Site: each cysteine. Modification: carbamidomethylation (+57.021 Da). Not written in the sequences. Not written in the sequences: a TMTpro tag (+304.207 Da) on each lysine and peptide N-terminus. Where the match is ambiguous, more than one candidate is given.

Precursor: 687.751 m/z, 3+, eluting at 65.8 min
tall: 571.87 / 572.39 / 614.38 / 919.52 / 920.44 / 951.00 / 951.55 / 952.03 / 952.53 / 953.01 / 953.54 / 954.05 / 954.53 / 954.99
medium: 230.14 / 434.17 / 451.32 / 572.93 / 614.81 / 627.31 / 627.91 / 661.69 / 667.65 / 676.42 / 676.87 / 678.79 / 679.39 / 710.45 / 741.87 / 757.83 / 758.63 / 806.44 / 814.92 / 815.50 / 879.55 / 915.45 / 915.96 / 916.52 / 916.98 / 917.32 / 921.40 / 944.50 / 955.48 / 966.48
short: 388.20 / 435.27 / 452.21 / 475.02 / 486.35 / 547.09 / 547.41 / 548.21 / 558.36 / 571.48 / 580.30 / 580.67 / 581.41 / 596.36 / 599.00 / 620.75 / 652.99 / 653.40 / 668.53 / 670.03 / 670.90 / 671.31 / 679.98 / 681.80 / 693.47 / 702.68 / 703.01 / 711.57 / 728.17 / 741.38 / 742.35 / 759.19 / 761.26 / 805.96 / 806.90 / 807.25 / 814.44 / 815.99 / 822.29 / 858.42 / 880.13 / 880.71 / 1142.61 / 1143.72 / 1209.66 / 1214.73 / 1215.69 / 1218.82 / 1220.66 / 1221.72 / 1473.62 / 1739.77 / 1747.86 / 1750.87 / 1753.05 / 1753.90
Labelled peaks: y1+ +K (451.32), y2+ +E (580.30), y3+ +L (693.47), y5+ +PE (919.52), y6++ +K (676.87), y7++ +Y (757.83), y8++ +I (814.92), b1+ +E (434.17), b2+ +I (547.41), b3+ +Y (710.45), b4+ +K (1142.61), b4++ (571.87), b7++ +PEL (741.87), b8++ +E (806.44), b1+ iso1 (435.27), y1+ iso1 (452.21), b3+ iso1 (711.57), y5+ iso1 (920.44), b4+ iso1 (1143.72)
Putative peptide: EIYKPELEK
Assignment confidence: 90%
PTMs: only the fixed ones
Formula: C77[13C]21H160N14[15N]6O26
Monoisotopic mass: 2060.2339 Da
Neutral mass: 2060.231 Da
Order not fixed by the main ion series: P5-E6

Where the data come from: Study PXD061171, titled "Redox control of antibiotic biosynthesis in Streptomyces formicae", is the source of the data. The sample under study is from Streptomyces formicae. Conditions of this sample: material: whole-cell biomass; medium: SFM agar; time: 5 days growth. The enzyme used for digestion was trypsin. Which instrument and fragmentation? Orbitrap Eclipse and CID. MS2 resolution: low (0.5 m/z tolerance).